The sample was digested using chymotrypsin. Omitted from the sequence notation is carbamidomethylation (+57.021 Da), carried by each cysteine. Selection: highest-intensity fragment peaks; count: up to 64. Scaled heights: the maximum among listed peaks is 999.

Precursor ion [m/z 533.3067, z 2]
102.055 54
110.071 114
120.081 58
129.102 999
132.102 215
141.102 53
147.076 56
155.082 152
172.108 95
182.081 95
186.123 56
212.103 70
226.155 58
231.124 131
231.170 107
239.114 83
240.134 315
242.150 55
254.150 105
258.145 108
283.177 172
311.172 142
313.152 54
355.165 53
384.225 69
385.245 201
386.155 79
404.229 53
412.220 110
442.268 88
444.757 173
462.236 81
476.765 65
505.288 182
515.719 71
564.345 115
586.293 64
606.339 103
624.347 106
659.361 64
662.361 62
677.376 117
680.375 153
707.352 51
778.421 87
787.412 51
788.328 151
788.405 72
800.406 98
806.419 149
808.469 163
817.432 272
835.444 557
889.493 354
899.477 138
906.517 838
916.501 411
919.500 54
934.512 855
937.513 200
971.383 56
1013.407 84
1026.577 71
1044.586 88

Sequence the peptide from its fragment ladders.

The neutral mass calculated from the precursor m/z 533.3067 and charge 2+ is 1064.599 Da.

Starting from water plus a proton (19.018), the y series reads from the C-terminus:
y1 132.102: +113.084 = L/I
y2 231.170: +99.068 = V
y4 385.245: +154.075 = perhaps G + P (order unknown)
y5 442.268: +57.023 = G
y7 680.375: +238.107 = perhaps H + T (order unknown)
y8 808.469: +128.094 = K
y9 937.513: +129.044 = E
Gap between the last y ion and the whole peptide (MH+): 128.09 = K

Reading from the N-terminal end, the b series starts at a proton (1.007):
b2 258.145: +257.138 = perhaps E + K, or R + T (order unknown)
b? 624.347: +366.202 = a gap (residues unknown)
b? 778.421: +154.074 = perhaps G + P (order unknown)
b? 835.444: +57.023 = G
b? 934.512: +99.068 = V
Taking water and the last b ion from MH+ leaves 113.08 = L/I

Joining the ladders at b 778.421 and y 385.245: 97.05 = P

Sequence with mass gaps: KEK[238.107]GPGVL. L stands for leucine or isoleucine, which have the same mass.

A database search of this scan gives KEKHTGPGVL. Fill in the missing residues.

Gap 238.107 -> HT (238.107)
Its calculated mass is 1064.598 Da, and the precursor gives 1064.599.

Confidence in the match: 0.99
Ion assignments: 102.055 = immonium E | 110.071 = immonium H | 132.102 = y1 | 155.082 = internal-GP | 212.103 = internal-GPG | 231.170 = y2 | 239.114 = internal-HT | 240.134 = b2-H2O | 254.150 = internal-PGV | 258.145 = b2 | 311.172 = internal-GPGV | 313.152 = internal-TGPG | 385.245 = y4 | 442.268 = y5 | 505.288 = b4-H2O | 606.339 = b5-H2O | 624.347 = b5 | 662.361 = y7-H2O | 680.375 = y7 | 778.421 = b7 | 808.469 = y8 | 817.432 = b8-H2O | 835.444 = b8 | 906.517 = a9 | 916.501 = b9-H2O | 919.500 = y9-H2O | 934.512 = b9 | 937.513 = y9